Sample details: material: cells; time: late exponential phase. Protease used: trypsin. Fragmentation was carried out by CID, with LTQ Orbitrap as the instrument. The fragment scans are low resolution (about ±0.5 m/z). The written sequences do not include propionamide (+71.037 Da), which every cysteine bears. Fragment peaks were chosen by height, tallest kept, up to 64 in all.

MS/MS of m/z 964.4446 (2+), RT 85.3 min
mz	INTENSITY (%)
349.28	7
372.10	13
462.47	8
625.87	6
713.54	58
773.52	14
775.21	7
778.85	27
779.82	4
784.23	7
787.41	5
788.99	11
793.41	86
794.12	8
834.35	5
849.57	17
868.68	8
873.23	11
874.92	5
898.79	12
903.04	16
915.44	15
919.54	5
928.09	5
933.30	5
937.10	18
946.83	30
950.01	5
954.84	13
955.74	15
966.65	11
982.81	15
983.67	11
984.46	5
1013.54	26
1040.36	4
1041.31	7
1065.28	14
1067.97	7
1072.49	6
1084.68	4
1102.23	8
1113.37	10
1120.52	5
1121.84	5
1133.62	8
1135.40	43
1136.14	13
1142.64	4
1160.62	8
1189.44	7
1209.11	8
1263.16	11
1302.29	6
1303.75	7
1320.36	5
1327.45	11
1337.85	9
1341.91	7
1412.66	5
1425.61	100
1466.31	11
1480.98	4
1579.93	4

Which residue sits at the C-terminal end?
Arginine, written R.

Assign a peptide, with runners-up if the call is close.
LEEMPGEEGYPAYLSSR
Conf.: 99%

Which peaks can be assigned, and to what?
349.28 y3, 793.41 y7, 1013.54 y9, 1142.64 y10, 1425.61 y13, 713.54 y13^2, 778.85 y14^2, 372.10 b3, 915.44 b8, 1135.40 b10

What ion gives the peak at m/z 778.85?
The m/z 778.85 peak is y14^2, meaning the last 14 residues (MPGEEGYPAYLSSR), charge 2+.

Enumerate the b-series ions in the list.
b3, b8 and b10.

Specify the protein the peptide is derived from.
V-type ATP synthase alpha chain (atpA, A0A4P9CF48), residues 346 to 362.